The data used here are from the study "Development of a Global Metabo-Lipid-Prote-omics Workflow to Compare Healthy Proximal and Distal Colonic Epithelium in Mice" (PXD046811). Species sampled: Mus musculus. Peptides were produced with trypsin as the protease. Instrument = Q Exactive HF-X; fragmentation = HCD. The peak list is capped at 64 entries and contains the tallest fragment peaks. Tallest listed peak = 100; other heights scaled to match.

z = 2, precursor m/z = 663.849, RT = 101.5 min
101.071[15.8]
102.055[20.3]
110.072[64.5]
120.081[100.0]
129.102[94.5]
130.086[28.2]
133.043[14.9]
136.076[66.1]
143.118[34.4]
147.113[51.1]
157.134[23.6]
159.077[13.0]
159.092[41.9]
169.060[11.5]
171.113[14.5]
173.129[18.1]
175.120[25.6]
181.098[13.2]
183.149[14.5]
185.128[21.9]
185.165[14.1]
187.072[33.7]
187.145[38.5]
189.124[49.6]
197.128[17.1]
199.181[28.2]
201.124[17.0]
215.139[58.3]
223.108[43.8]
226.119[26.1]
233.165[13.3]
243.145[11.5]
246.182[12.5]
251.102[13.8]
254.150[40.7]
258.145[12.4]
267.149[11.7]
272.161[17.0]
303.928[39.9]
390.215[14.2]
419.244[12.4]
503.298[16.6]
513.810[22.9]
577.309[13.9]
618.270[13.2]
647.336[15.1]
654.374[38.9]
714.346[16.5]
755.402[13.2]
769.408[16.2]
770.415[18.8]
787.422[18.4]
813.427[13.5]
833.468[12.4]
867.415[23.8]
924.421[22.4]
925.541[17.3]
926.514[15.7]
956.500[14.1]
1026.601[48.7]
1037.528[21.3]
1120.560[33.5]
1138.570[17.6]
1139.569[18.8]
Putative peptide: NKFLC[+57.0215]GFGLTIG
ID confidence: 99%
Also possible: none
Modifications: carbamidomethylation on C5; Monoisotopic mass: 1325.6802 Da; Observed mass: 1325.683 Da; Order taken from the database: N1-K2, C5-F7, G8-L9, I11-G12
Explained peaks: 120.081 is imm. F, 133.043 is imm. C(cam), 171.113 is y2-H2O, 189.124 is y2, 226.119 is b2-NH3, 243.145 is b2, 272.161 is y3-H2O, 390.215 is b3, 503.298 is b4, 867.415 is b7, 1037.528 is b9, 1120.560 is b10-H2O, 1138.570 is b10, 1139.569 is b10 isotope